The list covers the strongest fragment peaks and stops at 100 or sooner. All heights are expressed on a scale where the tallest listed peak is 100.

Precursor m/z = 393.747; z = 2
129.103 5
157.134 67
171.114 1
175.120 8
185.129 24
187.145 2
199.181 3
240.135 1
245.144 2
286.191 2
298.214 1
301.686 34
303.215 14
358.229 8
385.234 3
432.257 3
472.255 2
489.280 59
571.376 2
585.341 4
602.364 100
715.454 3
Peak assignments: 175.120 y1+; 303.215 y2+; 432.257 y3+; 489.280 y4+; 245.144 y4++; 602.364 y5+; 301.686 y5++; 715.454 y6+; 358.229 y6++; 185.129 b2+; 298.214 b3+; 286.191 y2-NH3+; 472.255 y4-NH3+; 585.341 y5-NH3+; 157.134 a2+; 385.234 prec-NH3++; 171.114 int IG
Sequence: AIIGEKR - high, 99%
Modified residues: none; Molecular formula: C34H63N11O10; Monoisotopic mass: 785.4759 Da; Share of listed intensity explained: 96%; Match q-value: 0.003; Measured neutral mass: 785.479 Da; Order taken from the database: none

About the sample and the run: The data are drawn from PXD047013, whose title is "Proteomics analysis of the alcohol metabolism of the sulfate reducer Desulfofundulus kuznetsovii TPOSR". Sample source (organism): Desulfofundulus sp. TPOSR. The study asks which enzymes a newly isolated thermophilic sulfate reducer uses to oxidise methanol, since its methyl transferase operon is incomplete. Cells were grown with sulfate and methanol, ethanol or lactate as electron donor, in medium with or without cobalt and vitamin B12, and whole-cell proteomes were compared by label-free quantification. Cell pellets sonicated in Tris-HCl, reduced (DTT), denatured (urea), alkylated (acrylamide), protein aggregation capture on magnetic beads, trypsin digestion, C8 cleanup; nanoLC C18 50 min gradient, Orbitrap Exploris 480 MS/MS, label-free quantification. The proteins were cleaved with trypsin. Instrument and fragmentation method: Orbitrap Exploris 480, HCD.